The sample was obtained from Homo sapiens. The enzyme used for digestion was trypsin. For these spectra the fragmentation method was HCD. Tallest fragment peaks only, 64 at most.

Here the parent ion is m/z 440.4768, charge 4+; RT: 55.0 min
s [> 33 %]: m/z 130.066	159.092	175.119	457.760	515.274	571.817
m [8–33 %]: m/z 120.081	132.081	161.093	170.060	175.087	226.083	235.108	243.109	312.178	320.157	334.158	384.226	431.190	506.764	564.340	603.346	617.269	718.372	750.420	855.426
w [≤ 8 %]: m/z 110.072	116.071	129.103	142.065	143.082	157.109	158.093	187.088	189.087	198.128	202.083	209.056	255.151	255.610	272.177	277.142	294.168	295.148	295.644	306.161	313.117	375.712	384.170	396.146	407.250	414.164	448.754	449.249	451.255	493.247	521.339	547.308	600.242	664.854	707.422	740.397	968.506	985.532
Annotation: 175.119 [y1 +R]; 312.178 [y2 +H]; 384.226 [y5^2+ +WLR]; 457.760 [y6^2+ +F]; 515.274 [y7^2+ +D]; 571.817 [y8^2+ +L]; 664.854 [y9^2+ +W]; 189.087 [b2 +TS]; 431.190 [b4 +NQ]; 617.269 [b5 +W]; 157.109 [y1-H2O]; 158.093 [y1-NH3]; 294.168 [y2-H2O]; 451.255 [y3-NH3]; 564.340 [y4-NH3]; 750.420 [y5-NH3]; 375.712 [y5-NH3^2+]; 449.249 [y6-NH3^2+]; 506.764 [y7-NH3^2+]; 414.164 [b4-NH3]; 600.242 [b5-NH3]; 161.093 [a2]; 202.083 [internal-SN]; 243.109 [internal-NQ]; 306.161 [internal-FW-CO]; 334.158 [internal-FW]; 407.250 [internal-LRH]; 603.346 [internal-FWLR]; 110.072 [immonium H]; 120.081 [immonium F]; 159.092 [immonium W]
Plausible peptides:
  TSNQWLDFWLRHR: 0.99
PTMs: none
Chemical formula: C81H115N25O20
Theoretical neutral mass: 1757.8750 Da
Precursor error: +1.7 ppm
Matched intensity: 74%
Source protein: DNA polymerase subunit gamma-2 (POLG2, Q9UHN1)
Measured neutral mass: 1757.878 Da